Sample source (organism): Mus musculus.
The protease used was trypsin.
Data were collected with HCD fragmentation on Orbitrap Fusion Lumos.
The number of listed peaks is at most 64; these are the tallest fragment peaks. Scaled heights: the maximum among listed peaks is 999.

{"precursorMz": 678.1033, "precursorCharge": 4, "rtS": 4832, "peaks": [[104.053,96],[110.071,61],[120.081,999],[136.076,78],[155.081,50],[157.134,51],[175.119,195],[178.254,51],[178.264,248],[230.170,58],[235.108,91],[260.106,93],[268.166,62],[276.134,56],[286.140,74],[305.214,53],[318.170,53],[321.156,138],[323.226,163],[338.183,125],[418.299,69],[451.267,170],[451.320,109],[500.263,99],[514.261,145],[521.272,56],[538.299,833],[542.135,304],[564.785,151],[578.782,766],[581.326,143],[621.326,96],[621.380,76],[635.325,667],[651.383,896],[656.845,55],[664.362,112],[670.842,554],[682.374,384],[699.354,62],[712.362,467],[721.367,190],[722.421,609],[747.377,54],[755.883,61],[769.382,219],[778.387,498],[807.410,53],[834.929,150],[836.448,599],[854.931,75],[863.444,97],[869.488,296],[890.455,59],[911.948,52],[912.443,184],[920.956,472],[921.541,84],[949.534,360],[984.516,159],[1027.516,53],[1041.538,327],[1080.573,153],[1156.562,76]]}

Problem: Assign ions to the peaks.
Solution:
- 175.119: y1+ +R
- 338.183: y2+ +Y
- 451.267: y3+ +L
- 538.299: y4+ +S
- 651.383: y5+ +I
- 722.421: y6+ +A
- 869.488: y7+ +F
- 984.516: y8+ +D
- 1041.538: y9+ +G
- 521.272: y9++
- 890.455: b6+
- 1027.516: b7+ +H
- 514.261: b7++
- 1156.562: b8+ +E
- 578.782: b8++
- 670.842: b10++ +IA
- 721.367: b11++ +T
- 778.387: b12++ +N
- 834.929: b13++ +L
- 863.444: b14++ +G
- 920.956: b15++ +D
- 321.156: y2-NH3+
- 712.362: b11-H2O++
- 769.382: b12-H2O++
- 854.931: b14-NH3++
- 911.948: b15-H2O++
- 912.443: b15-NH3++
- 286.140: internal LGD
- 110.071: immonium H
- 120.081: immonium F
- 136.076: immonium Y
- 305.214: whole tag

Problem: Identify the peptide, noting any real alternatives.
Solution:
* (+304.21)-DQSPASHEIATNLGDFAISLYR (confidence 99%)

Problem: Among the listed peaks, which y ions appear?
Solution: y1, y2, y3, y4, y5, y6, y7, y8 and y9.

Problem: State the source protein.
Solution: Alpha-1-antitrypsin 1-1 (Serpina1a, P07758), residues 36 to 57; the same sequence is also encoded elsewhere (other genes: 3).